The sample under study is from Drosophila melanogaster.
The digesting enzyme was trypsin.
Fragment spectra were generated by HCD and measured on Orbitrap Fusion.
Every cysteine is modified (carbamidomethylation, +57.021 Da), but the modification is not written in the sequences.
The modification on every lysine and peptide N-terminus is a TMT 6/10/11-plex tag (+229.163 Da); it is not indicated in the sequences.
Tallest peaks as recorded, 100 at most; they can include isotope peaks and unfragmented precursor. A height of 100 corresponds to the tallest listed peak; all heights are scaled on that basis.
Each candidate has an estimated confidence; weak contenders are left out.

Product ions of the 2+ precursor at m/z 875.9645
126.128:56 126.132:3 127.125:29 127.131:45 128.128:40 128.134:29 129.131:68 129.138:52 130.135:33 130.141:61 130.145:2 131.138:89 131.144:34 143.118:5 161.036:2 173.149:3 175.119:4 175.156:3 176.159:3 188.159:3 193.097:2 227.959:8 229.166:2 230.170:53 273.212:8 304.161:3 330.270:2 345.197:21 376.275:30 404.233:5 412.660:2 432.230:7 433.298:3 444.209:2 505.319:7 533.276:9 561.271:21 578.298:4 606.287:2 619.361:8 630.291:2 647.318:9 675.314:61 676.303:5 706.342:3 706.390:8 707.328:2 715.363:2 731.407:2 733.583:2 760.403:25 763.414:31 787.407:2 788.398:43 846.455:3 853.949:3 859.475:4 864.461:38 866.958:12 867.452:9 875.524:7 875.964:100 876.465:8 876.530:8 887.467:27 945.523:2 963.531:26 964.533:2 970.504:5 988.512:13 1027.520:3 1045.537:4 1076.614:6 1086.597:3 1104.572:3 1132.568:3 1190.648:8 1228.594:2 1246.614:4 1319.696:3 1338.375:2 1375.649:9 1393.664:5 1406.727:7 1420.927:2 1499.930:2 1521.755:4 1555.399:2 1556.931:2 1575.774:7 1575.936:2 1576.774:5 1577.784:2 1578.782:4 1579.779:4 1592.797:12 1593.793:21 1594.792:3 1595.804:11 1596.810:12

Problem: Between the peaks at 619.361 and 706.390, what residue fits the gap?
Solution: Subtraction gives 87.029, which matches the residue mass of serine (S) (87.032).

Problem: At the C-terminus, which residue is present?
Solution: It is lysine (K).

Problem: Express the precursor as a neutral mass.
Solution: Take the m/z, subtract 1.00728, multiply what remains by 2, and you get 1749.914 Da.

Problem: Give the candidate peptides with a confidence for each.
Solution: DSENIVTGSNEK, probability 99%

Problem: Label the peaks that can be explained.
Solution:
126.128  reporter
126.132  reporter
127.125  reporter
127.131  reporter
128.128  reporter
128.134  reporter
129.131  reporter
129.138  reporter
130.135  reporter
130.141  reporter
130.145  reporter
131.138  reporter
131.144  reporter
230.170  cleaved tag
345.197  b1
376.275  y1
404.233  a2
432.230  b2
444.209  int SENI
505.319  y2
533.276  a3
561.271  b3
619.361  y3
647.318  a4
675.314  b4
706.390  y4
760.403  a5
763.414  y5
788.398  b5
846.455  y6-H2O
859.475  a6
864.461  y6
866.958  prec-H2O^2
867.452  prec-H2O^2+i
875.964  prec^2
876.465  prec^2+i
887.467  b6
945.523  y7-H2O
963.531  y7
964.533  y7+i
970.504  b7-H2O
988.512  b7
1027.520  b8-H2O
1045.537  b8
1076.614  y8
1104.572  a9
1132.568  b9
1190.648  y9
1228.594  b10-H2O
1246.614  b10
1319.696  y10
1375.649  b11
1406.727  y11

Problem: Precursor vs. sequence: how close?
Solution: Theoretical m/z 875.9648; mass error -0.3 ppm.